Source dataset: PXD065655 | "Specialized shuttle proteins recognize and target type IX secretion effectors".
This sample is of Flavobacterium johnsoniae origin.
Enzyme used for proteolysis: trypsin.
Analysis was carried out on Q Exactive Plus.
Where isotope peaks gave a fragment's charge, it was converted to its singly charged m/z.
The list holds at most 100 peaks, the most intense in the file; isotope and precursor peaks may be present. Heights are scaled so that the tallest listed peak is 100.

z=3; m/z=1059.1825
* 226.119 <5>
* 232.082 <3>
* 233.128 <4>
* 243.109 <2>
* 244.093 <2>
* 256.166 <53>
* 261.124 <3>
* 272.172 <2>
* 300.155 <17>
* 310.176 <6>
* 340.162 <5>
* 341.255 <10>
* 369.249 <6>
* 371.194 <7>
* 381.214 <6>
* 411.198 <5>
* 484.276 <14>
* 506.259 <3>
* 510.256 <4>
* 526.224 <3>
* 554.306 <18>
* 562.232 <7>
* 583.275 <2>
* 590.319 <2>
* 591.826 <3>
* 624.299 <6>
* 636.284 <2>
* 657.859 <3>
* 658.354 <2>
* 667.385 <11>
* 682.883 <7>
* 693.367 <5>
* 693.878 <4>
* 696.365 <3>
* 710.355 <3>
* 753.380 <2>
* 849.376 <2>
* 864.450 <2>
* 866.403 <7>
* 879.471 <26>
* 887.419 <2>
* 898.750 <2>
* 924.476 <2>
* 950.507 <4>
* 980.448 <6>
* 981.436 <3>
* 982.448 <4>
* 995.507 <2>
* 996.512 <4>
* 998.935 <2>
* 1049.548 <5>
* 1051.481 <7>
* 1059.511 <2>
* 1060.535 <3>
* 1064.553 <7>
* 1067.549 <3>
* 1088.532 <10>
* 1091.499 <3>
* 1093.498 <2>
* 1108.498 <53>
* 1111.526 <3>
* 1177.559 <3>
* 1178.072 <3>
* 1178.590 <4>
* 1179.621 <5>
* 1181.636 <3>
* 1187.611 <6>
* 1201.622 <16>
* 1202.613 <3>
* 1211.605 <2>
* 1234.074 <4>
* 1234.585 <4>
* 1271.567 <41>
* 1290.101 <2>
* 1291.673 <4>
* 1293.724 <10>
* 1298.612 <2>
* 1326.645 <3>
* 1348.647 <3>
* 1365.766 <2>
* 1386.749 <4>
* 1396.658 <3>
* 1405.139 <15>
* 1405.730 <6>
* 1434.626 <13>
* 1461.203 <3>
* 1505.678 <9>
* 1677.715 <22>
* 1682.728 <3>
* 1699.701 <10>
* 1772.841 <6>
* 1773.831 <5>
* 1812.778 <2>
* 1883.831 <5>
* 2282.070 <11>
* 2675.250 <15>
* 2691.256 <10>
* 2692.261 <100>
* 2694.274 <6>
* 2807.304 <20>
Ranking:
* ALAIDPQNATALLAIGDAYYGANNQNEAYK plus a sodium ion in place of a proton (+21.982 Da), site not determined (probable, 90%)
Species: Flavobacterium johnsoniae | Measured neutral mass: 3174.526 Da
Fragment assignments: [(310.176, "y2"), (381.214, "y3"), (510.256, "y4"), (624.299, "y5"), (866.403, "y7"), (980.448, "y8"), (1051.481, "y9"), (1108.498, "y10"), (1271.567, "y11"), (636.284, "y11^2"), (1434.626, "y12"), (1505.678, "y13"), (1699.701, "y15"), (1812.778, "y16"), (1883.831, "y17"), (998.935, "y18^2"), (2282.070, "y21"), (1234.074, "y23^2"), (2692.261, "y25"), (2807.304, "y26"), (256.166, "b3"), (369.249, "b4"), (484.276, "b5"), (995.507, "b10"), (1179.621, "b12"), (849.376, "y7-17"), (2675.250, "y25-17"), (341.255, "a4"), (226.119, "int. PQ"), (243.109, "int. QN"), (244.093, "int. NE"), (300.155, "int. AID"), (340.162, "int. PQN"), (411.198, "int. PQNA"), (1234.585, "y23^2 13C")]